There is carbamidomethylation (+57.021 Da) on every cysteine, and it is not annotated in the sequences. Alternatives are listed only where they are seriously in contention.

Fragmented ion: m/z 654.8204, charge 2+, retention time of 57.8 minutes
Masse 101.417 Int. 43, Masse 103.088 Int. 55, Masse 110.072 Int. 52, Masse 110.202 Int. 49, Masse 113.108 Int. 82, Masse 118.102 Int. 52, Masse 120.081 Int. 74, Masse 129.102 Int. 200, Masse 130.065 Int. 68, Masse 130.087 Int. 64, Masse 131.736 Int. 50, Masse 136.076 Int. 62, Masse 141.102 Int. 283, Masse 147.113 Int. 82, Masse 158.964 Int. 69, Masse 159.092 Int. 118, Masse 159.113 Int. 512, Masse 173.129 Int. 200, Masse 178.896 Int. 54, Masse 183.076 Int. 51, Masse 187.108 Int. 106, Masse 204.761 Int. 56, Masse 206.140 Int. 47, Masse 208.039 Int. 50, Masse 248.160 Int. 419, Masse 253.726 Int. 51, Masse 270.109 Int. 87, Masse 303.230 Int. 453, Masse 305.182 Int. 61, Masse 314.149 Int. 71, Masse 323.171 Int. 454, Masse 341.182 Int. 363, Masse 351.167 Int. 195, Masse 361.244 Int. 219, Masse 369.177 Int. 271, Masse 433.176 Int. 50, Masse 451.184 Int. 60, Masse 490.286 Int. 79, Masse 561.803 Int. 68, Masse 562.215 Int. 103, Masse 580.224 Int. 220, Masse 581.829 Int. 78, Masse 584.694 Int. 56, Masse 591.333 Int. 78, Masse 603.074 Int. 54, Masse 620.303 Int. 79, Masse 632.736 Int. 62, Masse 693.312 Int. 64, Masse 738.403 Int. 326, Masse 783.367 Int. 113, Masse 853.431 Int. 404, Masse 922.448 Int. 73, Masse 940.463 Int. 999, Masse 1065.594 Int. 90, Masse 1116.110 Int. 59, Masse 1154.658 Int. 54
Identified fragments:
y1	147.113
y2	248.160
y3	361.244
y4	490.286
y5	591.333
y6	738.403
y7	853.431
y8	940.463
b2	183.076
b3	270.109
b4	369.177
y1-H2O	129.102
y1-NH3	130.087
y8-H2O	922.448
b4-H2O	351.167
a4	341.182
int SV-CO	159.113
int SV	187.108
int SDFT	451.184
Imm-F	120.081
Possible peptides:
#1 [-17.0265]-QASVSDFTEITK - 99%
PTMs: cyclisation to pyroglutamate on the N-terminus
Error: +1.3 ppm
Explained intensity: 56%
Backbone bonds with an ion: 10 of 11
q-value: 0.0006
Species: Synechocystis sp.
Measured neutral mass: 1307.626 Da
Order not shown by the fragments: Q1-A2

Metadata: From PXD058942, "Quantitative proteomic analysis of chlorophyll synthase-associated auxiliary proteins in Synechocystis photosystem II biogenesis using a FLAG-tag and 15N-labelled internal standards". Taxon: Synechocystis sp. PCC 6803. The protein sample was treated with trypsin for digestion. The measurements were made on Q Exactive HF.